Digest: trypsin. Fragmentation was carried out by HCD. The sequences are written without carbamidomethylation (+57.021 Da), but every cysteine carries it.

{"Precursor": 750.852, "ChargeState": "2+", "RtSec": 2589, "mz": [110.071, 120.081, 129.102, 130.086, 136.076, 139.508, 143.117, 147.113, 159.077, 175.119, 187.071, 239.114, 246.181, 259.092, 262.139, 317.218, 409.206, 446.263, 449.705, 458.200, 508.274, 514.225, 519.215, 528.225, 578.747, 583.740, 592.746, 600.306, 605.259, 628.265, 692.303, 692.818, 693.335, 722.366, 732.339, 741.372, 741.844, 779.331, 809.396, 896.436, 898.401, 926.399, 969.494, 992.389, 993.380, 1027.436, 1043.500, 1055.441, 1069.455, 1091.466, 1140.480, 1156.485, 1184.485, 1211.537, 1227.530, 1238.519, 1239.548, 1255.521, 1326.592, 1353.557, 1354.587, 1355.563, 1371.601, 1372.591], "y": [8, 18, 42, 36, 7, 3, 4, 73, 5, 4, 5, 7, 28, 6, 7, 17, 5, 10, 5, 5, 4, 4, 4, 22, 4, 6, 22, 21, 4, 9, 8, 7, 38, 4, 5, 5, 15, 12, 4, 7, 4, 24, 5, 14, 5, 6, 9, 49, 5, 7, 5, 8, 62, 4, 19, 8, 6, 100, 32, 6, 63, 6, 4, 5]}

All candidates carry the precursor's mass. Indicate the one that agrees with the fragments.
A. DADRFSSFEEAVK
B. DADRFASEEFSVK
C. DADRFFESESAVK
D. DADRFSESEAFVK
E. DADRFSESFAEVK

Choice A, DADRFSSFEEAVK. A count of matched b and y ions gives 22 for A, 12 for B, 15 for C, 15 for D and 17 for E.

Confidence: 0.99
Matched peaks: y1 at 147.113 | y2 at 246.181 | y3 at 317.218 | y4 at 446.263 | y6 at 722.366 | y7 at 809.396 | y8 at 896.436 | y9 at 1043.500 | y10++ at 600.306 | y12++ at 693.335 | b2 at 187.071 | b4 at 458.200 | b6 at 692.303 | b7 at 779.331 | b8 at 926.399 | b9 at 1055.441 | b9++ at 528.225 | b10 at 1184.485 | b10++ at 592.746 | b11 at 1255.521 | b11++ at 628.265 | b12 at 1354.587 | y1-H2O at 129.102 | y1-NH3 at 130.086 | b9-H2O++ at 519.215 | b10-H2O++ at 583.740 | a2 at 159.077 | a8 at 898.401 | a10 at 1156.485 | a11 at 1227.530 | a12 at 1326.592 | precursor-H2O++ at 741.844 | EE internal at 259.092 | immonium F at 120.081